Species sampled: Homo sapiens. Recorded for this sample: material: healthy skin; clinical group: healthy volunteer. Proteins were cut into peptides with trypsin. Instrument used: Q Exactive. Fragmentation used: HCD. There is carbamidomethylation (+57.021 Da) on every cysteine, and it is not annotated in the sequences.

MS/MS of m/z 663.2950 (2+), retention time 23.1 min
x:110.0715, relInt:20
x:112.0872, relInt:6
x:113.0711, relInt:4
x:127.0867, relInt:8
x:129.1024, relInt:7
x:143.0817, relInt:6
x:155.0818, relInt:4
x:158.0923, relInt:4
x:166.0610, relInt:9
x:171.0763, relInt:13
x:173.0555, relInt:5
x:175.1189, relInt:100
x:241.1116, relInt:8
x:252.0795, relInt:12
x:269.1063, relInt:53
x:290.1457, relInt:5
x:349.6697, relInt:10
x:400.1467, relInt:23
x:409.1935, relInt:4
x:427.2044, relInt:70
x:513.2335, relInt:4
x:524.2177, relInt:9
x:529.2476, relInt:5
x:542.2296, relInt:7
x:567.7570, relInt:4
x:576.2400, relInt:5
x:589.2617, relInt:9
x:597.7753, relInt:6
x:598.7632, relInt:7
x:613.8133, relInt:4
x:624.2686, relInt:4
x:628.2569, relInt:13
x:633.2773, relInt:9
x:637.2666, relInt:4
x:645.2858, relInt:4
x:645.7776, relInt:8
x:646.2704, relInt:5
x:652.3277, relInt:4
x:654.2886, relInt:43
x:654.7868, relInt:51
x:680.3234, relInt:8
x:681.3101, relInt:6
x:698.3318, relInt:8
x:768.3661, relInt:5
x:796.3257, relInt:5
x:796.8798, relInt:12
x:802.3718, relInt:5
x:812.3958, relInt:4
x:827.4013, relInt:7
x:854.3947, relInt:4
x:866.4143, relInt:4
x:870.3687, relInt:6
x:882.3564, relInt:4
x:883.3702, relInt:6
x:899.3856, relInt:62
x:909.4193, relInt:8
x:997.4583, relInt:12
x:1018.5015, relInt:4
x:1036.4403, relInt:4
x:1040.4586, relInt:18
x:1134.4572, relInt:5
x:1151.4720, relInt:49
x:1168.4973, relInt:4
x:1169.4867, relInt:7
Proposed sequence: MHMLDRDHDR
Match confidence: 99%
Modified residues: none; Elemental formula: C52H84N20O17S2; Theoretical neutral mass: 1324.5765 Da; Error: -0.8 ppm; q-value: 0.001; Organism: Homo sapiens; Precursor neutral mass: 1324.575 Da; Peptide ends: one end was not made by the enzyme
Peak labels:
x:110.0715, relInt:20, label:immonium H
x:112.0872, relInt:6, label:immonium R-NH3
x:113.0711, relInt:4, label:?
x:127.0867, relInt:8, label:?
x:129.1024, relInt:7, label:?
x:143.0817, relInt:6, label:?
x:155.0818, relInt:4, label:?
x:158.0923, relInt:4, label:y1-NH3
x:166.0610, relInt:9, label:?
x:171.0763, relInt:13, label:?
x:173.0555, relInt:5, label:?
x:175.1189, relInt:100, label:y1
x:241.1116, relInt:8, label:a2
x:252.0795, relInt:12, label:?
x:269.1063, relInt:53, label:b2
x:290.1457, relInt:5, label:y2
x:349.6697, relInt:10, label:y5++
x:400.1467, relInt:23, label:b3
x:409.1935, relInt:4, label:y3-H2O
x:427.2044, relInt:70, label:y3
x:513.2335, relInt:4, label:b4
x:524.2177, relInt:9, label:y4-H2O
x:529.2476, relInt:5, label:y8++
x:542.2296, relInt:7, label:y4
x:567.7570, relInt:4, label:?
x:576.2400, relInt:5, label:b9++
x:589.2617, relInt:9, label:y9-NH3++
x:597.7753, relInt:6, label:y9++
x:598.7632, relInt:7, label:?
x:613.8133, relInt:4, label:?
x:624.2686, relInt:4, label:?
x:628.2569, relInt:13, label:b5
x:633.2773, relInt:9, label:?
x:637.2666, relInt:4, label:?
x:645.2858, relInt:4, label:?
x:645.7776, relInt:8, label:?
x:646.2704, relInt:5, label:?
x:652.3277, relInt:4, label:?
x:654.2886, relInt:43, label:precursor-H2O++
x:654.7868, relInt:51, label:precursor-NH3++
x:680.3234, relInt:8, label:y5-H2O
x:681.3101, relInt:6, label:y5-NH3
x:698.3318, relInt:8, label:y5
x:768.3661, relInt:5, label:?
x:796.3257, relInt:5, label:y6-NH3
x:796.8798, relInt:12, label:?
x:802.3718, relInt:5, label:?
x:812.3958, relInt:4, label:?
x:827.4013, relInt:7, label:?
x:854.3947, relInt:4, label:?
x:866.4143, relInt:4, label:?
x:870.3687, relInt:6, label:?
x:882.3564, relInt:4, label:b7-NH3
x:883.3702, relInt:6, label:?
x:899.3856, relInt:62, label:b7
x:909.4193, relInt:8, label:y7-NH3
x:997.4583, relInt:12, label:?
x:1018.5015, relInt:4, label:?
x:1036.4403, relInt:4, label:b8
x:1040.4586, relInt:18, label:y8-NH3
x:1134.4572, relInt:5, label:?
x:1151.4720, relInt:49, label:b9
x:1168.4973, relInt:4, label:?
x:1169.4867, relInt:7, label:?